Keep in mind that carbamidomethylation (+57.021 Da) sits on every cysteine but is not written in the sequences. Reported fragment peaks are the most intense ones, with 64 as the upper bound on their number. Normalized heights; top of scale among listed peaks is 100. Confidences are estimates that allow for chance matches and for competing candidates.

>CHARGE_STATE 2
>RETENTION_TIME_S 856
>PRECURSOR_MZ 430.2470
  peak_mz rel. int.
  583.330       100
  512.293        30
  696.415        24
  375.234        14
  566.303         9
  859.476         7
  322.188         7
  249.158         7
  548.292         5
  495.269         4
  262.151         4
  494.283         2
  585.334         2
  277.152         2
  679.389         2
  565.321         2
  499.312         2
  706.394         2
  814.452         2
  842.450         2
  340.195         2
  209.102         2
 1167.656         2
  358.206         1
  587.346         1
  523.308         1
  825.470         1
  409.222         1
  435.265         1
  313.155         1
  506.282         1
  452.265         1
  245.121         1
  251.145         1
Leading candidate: YIAHLSR (very high, 99%)
Mods: none
Formula: C39H62N12O10
Calculated monoisotopic mass: 858.4712 Da
Intensity explained: 90%
Precursor neutral mass: 858.479 Da
Peak assignments: int AH at 209.102; y2-17 at 245.121; a2 at 249.158; y2 at 262.151; b2 at 277.152; int IAH at 322.188; y6-17^2 at 340.195; y3-17 at 358.206; y3 at 375.234; int AHLS at 409.222; y4-18 at 494.283; y4-17 at 495.269; y4 at 512.293; y5-18 at 565.321; y5-17 at 566.303; y5 at 583.330; y6-17 at 679.389; y6 at 696.415; precursor at 859.476

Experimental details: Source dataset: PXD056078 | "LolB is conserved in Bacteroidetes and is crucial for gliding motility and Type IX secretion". Organism of origin: Flavobacterium johnsoniae. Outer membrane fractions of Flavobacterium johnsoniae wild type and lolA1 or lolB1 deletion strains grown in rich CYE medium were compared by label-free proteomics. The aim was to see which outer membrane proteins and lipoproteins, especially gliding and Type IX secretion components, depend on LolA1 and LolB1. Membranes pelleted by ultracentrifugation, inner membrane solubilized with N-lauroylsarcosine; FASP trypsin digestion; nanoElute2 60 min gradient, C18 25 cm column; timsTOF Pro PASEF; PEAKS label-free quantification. The protease here was trypsin. Analysis was carried out on timsTOF Pro.